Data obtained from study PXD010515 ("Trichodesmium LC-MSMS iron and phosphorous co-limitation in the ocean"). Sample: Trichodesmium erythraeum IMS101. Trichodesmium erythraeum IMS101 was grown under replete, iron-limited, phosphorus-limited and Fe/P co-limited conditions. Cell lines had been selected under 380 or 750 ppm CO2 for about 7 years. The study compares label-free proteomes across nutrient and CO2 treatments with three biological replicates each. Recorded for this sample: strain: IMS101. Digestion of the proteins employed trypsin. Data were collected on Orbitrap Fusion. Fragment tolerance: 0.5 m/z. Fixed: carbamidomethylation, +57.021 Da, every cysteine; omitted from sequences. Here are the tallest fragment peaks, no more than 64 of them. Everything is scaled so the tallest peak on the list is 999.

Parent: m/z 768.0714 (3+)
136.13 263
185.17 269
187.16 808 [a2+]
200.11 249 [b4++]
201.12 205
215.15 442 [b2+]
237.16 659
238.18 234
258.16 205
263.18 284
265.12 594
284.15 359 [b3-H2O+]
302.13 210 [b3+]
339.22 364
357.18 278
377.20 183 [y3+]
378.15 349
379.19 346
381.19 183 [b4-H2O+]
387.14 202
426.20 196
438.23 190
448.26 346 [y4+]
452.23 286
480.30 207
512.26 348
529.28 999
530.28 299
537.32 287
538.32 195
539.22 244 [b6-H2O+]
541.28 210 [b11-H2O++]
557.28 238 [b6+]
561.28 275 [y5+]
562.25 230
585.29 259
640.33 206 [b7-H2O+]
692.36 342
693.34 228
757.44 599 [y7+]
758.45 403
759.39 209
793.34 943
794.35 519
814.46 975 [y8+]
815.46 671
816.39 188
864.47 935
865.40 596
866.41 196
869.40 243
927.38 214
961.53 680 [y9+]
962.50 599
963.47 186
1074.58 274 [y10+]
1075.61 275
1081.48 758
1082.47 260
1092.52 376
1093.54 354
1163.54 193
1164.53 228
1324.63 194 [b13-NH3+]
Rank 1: DVSPSATIAQEEIFGPVLAVMK
Reliability: 0.90
Modified residues: none; Precursor error: -0.1 ppm; Bond coverage: 11 of 21; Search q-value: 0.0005; From protein: L-glutamate gamma-semialdehyde dehydrogenase (Tery_3446, Q10YY5); Residues whose order the peaks leave open: D1-V2, S5-A6, T7-E12, P16-V17, V20-K22